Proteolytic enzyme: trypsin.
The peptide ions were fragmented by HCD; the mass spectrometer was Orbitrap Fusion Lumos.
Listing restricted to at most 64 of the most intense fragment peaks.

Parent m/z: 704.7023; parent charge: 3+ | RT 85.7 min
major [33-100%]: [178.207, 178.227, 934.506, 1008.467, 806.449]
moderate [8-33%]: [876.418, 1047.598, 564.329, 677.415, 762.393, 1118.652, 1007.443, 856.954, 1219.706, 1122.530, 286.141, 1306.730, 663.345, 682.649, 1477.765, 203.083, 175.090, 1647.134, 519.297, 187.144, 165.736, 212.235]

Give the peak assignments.
| m/z | ion |
|---|---|
| 175.09 | a2 |
| 203.08 | b2 |
| 564.33 | y3 |
| 677.42 | y4 |
| 806.45 | y5 |
| 934.51 | y6 |
| 1047.60 | y7 |
| 1118.65 | y8 |
| 1306.73 | y10 |
| 1477.77 | y12 |

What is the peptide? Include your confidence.
  MAATFIGNSTAIQELFK(+114.04)R - 0.99

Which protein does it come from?
Tubulin beta-4A chain (TUBB4A, P04350), residues 363 to 380.

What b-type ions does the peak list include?
b2.